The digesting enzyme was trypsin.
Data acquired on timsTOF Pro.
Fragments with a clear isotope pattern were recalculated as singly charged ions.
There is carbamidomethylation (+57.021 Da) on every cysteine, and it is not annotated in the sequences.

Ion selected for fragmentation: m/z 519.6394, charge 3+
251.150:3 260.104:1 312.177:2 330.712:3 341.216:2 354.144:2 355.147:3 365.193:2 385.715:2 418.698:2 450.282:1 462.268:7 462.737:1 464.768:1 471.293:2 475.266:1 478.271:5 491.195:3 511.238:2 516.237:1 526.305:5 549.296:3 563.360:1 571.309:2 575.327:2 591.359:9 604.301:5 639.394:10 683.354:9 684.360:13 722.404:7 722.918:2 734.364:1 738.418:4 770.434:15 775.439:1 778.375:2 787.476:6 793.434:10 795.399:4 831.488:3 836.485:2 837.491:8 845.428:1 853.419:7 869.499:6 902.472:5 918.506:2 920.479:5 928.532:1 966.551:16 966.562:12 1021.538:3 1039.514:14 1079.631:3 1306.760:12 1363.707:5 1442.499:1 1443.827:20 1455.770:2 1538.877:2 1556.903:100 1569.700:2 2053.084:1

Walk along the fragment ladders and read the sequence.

For precursor m/z 519.6394 and charge 3+: neutral mass 1555.896 Da.

y ladder as read from the C-terminus, with water plus a proton (19.018) as the base:
y2 312.177: +293.159 = maybe H + R; order not shown
y ion 526.305: +214.128 = maybe L/I + T; order not shown
y ion 639.394: +113.089 = L/I
y ion 770.434: +131.040 = M
y ion 869.499: +99.065 = V
y ion 966.551: +97.052 = P
y ion 1079.631: +113.080 = L/I
y ion 1306.760: +227.129 = maybe A + R, or L/I + N, or Q + V; order not shown
y ion 1443.827: +137.067 = H
MH+ exceeds the last y ion by 113.08, corresponding to L/I

b ions, from the N-terminus, starting at a proton (1.007):
b2 251.150: +250.143 = maybe H + L/I; order not shown
b3 365.193: +114.043 = N
b4 478.271: +113.078 = L/I
b5 591.359: +113.088 = L/I
b7 787.476: +196.117 = maybe P + V; order not shown
b8 918.506: +131.030 = M

That gives LHNLLPVML[gap 214.128][gap 293.159]; these steps do not settle the rest. Any L could be I.

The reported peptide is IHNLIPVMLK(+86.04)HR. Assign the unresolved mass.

214.128: K(+86.04), 214.132 by calculation
293.159: HR, 293.160 by calculation
The whole peptide comes to 1555.902 Da, against 1555.896 measured.

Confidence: 0.90
Assigned peaks: 251.15 b2, 312.18 y2, 341.22 internal-NLI, 365.19 b3, 385.72 y5(2+), 450.28 a4, 475.27 y7-NH3(2+), 478.27 b4, 526.31 y3, 563.36 a5, 591.36 b5, 639.39 y4, 722.40 y11(2+), 770.43 y5, 787.48 b7, 869.50 y6, 918.51 b8, 966.55 y7, 1079.63 y8, 1306.76 y10, 1443.83 y11, 1556.90 precursor